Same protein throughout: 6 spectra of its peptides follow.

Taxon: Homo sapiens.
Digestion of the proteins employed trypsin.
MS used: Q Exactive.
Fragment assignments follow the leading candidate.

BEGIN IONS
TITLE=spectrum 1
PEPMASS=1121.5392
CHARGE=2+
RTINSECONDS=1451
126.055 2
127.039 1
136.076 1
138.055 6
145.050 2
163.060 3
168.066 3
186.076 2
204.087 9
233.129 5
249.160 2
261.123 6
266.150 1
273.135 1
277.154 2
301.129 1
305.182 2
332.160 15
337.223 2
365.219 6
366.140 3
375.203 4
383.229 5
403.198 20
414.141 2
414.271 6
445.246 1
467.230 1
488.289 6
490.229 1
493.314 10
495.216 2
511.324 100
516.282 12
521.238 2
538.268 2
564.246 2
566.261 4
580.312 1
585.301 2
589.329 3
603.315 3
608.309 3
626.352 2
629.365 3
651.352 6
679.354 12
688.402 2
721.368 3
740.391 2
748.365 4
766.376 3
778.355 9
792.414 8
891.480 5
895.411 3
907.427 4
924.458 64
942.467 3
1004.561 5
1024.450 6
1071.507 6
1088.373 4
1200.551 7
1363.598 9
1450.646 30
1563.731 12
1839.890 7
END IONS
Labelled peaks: {"414.271": "y4", "511.324": "y5", "626.352": "y6", "740.391": "y7", "942.467": "y8", "1071.507": "y9", "1200.551": "y10", "1363.598": "y11", "1450.646": "y12", "1563.731": "y13", "277.154": "b2", "608.309": "b5", "924.458": "y8-18", "249.160": "a2", "580.312": "a5", "233.129": "int(YP-28)", "261.123": "int(YP)", "266.150": "int(PPA)", "332.160": "int(PYA)", "365.219": "int(PPAV)", "403.198": "int(PYAA)", "516.282": "int(PYAAI)", "603.315": "int(PYAAIS)", "136.076": "imm(Y)"}
First choice: IYPYAAISYEEW[+15.9949]NDPPAVK
Estimated probability: 90%

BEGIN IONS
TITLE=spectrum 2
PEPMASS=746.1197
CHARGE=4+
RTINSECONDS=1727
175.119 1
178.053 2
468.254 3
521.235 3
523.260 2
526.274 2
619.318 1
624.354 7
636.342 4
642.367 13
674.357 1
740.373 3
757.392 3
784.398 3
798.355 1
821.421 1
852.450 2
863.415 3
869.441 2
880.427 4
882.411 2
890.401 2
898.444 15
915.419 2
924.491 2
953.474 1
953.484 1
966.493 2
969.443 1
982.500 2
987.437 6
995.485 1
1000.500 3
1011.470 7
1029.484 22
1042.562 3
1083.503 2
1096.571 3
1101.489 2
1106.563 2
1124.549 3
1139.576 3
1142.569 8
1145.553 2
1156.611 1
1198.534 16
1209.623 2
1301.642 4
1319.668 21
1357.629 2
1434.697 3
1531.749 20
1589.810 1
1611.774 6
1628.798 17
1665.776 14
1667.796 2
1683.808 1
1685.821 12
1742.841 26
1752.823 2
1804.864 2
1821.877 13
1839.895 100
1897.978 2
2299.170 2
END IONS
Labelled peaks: {"175.119": "y1", "642.367": "y5", "757.392": "y6", "1042.562": "y9", "1156.611": "y10", "1319.668": "y11", "1434.697": "y12", "1531.749": "y13", "1628.798": "y14", "1685.821": "y15", "1742.841": "y16", "1839.895": "y17", "523.260": "b5", "636.342": "b6", "898.444": "b8", "1029.484": "b9", "1142.569": "b10", "526.274": "y4-17", "624.354": "y5-18", "740.373": "y6-17", "924.491": "y8-17", "1139.576": "y10-17", "1611.774": "y14-17", "863.415": "y16-17^2", "1821.877": "y17-18", "619.318": "b6-17", "880.427": "b8-18", "1011.470": "b9-18", "1124.549": "b10-18", "468.254": "int(DVPR)", "521.235": "int(PGGPPD)"}
First choice: GTNHLLFN[+0.9840]MLPGGPPDYNTALDVPRDR
Estimated probability: 90%

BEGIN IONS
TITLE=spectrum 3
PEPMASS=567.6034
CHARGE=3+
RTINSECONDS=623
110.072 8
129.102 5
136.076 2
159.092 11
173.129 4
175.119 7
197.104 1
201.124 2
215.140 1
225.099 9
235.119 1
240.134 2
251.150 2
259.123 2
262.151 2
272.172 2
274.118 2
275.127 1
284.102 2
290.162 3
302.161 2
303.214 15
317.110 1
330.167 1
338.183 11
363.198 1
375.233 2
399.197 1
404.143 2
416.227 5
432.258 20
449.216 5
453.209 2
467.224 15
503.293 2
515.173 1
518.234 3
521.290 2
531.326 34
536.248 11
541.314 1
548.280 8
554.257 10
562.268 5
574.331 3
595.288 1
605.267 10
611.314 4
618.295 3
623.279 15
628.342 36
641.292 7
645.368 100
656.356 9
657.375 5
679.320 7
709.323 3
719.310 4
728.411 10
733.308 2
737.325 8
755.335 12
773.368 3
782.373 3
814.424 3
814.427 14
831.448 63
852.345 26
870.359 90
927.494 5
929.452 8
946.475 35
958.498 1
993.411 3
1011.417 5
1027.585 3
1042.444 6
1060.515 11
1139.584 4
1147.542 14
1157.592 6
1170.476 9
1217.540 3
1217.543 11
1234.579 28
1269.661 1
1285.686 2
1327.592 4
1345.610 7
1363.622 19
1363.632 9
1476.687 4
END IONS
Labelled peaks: {"175.119": "y1", "303.214": "y2", "432.258": "y3", "531.326": "y4", "645.368": "y5", "831.448": "y6", "416.227": "y6^2", "946.475": "y7", "1060.515": "y8", "1147.542": "y9", "1234.579": "y10", "1363.622": "y11", "782.373": "y13^2", "225.099": "b2", "338.183": "b3", "467.224": "b4", "554.257": "b5", "641.292": "b6", "755.335": "b7", "870.359": "b8", "1170.476": "b10", "628.342": "y5-17", "814.424": "y6-17", "929.452": "y7-17", "1217.543": "y10-17", "1345.610": "y11-18", "773.368": "y13-18^2", "449.216": "b4-18", "536.248": "b5-18", "623.279": "b6-18", "737.325": "b7-18", "852.345": "b8-18", "197.104": "a2", "173.129": "int(SI-28)", "201.124": "int(SI)", "317.110": "int(SND)", "330.167": "int(SIE)", "404.143": "int(SSND)", "110.072": "imm(H)", "159.092": "imm(W)"}
First choice: HSIESSNDWNVEKR
Estimated probability: 99%

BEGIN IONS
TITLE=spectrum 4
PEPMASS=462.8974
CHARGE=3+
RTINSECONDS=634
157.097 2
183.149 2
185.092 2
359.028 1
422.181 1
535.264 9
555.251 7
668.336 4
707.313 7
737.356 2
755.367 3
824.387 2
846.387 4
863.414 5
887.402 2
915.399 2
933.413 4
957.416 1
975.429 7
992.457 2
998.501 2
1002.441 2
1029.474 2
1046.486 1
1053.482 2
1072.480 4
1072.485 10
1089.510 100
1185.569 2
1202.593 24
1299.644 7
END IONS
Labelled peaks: {"422.181": "y3", "535.264": "y4", "707.313": "y6", "863.414": "y7", "992.457": "y8", "1089.510": "y9", "1202.593": "y10", "1299.644": "y11", "185.092": "b2", "846.387": "y7-17", "975.429": "y8-17", "1072.485": "y9-17", "1185.569": "y10-17", "157.097": "a2", "555.251": "int(PERGD)", "668.336": "int(PERGDL)"}
First choice: SPIPERGDLSC[+57.0215]R
Estimated probability: 99%

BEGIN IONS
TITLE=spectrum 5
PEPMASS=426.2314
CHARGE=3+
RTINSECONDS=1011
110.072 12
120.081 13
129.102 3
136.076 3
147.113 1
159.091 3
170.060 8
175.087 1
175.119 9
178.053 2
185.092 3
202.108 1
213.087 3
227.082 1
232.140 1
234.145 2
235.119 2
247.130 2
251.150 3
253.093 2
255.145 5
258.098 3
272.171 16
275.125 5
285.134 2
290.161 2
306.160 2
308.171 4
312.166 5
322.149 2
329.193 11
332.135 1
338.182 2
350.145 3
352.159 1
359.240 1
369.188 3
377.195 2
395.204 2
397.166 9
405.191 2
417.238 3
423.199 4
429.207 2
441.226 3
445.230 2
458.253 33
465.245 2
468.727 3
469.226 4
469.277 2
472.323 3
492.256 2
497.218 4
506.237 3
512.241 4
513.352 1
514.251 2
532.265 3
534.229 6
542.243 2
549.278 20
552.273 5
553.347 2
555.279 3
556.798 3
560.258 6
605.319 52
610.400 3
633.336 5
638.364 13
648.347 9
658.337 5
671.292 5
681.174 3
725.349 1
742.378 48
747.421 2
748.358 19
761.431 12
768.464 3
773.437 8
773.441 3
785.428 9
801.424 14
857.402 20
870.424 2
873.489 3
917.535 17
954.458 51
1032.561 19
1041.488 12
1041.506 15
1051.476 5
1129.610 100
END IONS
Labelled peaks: {"175.119": "y1", "232.140": "y2", "329.193": "y3", "492.256": "y4", "549.278": "y5", "648.347": "y6", "761.431": "y7", "917.535": "y8", "1032.561": "y9", "1129.610": "y10", "785.428": "b7", "312.166": "y3-17", "556.798": "y10-17^2", "369.188": "int(PDR)", "638.364": "int(PDRLVG)", "120.081": "imm(F)", "136.076": "imm(Y)"}
First choice: FPDRLVGYPGR
Estimated probability: 99%

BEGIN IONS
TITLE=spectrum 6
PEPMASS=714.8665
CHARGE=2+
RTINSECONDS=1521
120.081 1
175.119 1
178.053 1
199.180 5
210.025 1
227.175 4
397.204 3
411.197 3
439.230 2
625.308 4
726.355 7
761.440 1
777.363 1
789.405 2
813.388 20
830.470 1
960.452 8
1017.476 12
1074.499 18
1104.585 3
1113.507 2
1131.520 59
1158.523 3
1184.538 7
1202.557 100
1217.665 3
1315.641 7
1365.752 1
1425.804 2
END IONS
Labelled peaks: {"175.119": "y1", "439.230": "y3", "625.308": "y4", "726.355": "y5", "813.388": "y6", "960.452": "y7", "1017.476": "y8", "1074.499": "y9", "1131.520": "y10", "1202.557": "y11", "1315.641": "y12", "227.175": "b2", "1113.507": "y10-18", "1184.538": "y11-18", "199.180": "a2", "120.081": "imm(F)"}
First choice: LLAGGGFSTWTYR
Estimated probability: 99%

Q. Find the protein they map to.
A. Exostosin-2 (EXT2, Q93063).

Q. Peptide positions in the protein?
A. HSIESSNDWNVEKR (48-61), SPIPERGDLSCR (75-86), GTNHLLFNMLPGGPPDYNTALDVPRDR (183-209), LLAGGGFSTWTYR (211-223), IYPYAAISYEEWNDPPAVK (418-436), FPDRLVGYPGR (559-569).

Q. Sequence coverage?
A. Coverage: 96 of 718 residues, 13%.